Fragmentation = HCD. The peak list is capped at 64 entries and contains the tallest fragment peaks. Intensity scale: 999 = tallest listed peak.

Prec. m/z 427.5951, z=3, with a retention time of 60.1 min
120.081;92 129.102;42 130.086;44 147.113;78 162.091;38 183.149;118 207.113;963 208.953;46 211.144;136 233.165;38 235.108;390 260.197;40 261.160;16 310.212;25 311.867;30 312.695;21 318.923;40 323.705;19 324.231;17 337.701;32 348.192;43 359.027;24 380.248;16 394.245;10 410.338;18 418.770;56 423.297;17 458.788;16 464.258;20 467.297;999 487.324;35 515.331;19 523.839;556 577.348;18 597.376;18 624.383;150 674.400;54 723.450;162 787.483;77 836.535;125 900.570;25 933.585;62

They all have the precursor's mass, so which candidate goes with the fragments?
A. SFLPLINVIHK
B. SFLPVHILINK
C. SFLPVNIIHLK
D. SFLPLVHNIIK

D: SFLPLVHNIIK.

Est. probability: 0.99
Matched peaks:
m/z 147.11: y1+
m/z 260.20: y2+
m/z 487.32: y4+
m/z 624.38: y5+
m/z 312.70: y5++
m/z 723.45: y6+
m/z 836.54: y7+
m/z 418.77: y7++
m/z 933.59: y8+
m/z 467.30: y8++
m/z 311.87: y8+++
m/z 523.84: y9++
m/z 597.38: y10++
m/z 235.11: b2+
m/z 348.19: b3+
m/z 129.10: y1-H2O+
m/z 130.09: y1-NH3+
m/z 458.79: y8-NH3++
m/z 515.33: y9-NH3++
m/z 207.11: a2+
m/z 183.15: internal LP-CO
m/z 211.14: internal LP
m/z 233.17: internal FL-CO
m/z 261.16: internal FL
m/z 310.21: internal PLV
m/z 423.30: internal LPLV
m/z 464.26: internal LVHN
m/z 674.40: internal PLVHNI
m/z 120.08: immonium F